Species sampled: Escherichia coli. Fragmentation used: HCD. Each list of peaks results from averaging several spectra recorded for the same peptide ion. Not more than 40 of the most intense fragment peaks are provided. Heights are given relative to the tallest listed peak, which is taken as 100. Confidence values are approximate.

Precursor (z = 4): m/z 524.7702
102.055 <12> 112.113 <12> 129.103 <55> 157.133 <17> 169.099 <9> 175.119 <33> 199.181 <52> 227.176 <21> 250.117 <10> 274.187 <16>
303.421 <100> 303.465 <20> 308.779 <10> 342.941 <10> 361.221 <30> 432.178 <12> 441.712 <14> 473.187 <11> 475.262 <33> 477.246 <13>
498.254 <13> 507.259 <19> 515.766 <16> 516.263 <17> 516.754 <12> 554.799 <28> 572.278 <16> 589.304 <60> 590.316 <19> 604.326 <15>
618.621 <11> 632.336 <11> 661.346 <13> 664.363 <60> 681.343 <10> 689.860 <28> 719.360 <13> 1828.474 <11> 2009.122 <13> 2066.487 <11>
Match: ILAGSRSHQTGVNGENNSVR
Conf.: very high
Also possible: none close
Calculated mass: 2095.0519 Da
Explained intensity: 44%
Order not fixed by the main ion series: A3-G11
Peak labels: 102.055 = immonium E; 175.119 = y1; 199.181 = a2; 227.176 = b2; 274.187 = y2; 361.221 = y3; 475.262 = y4; 554.799 = b11^2; 572.278 = y5-17; 589.304 = y5; 590.316 = y5+i; 604.326 = b12^2; 661.346 = b13^2; 681.343 = b14-17^2; 689.860 = b14^2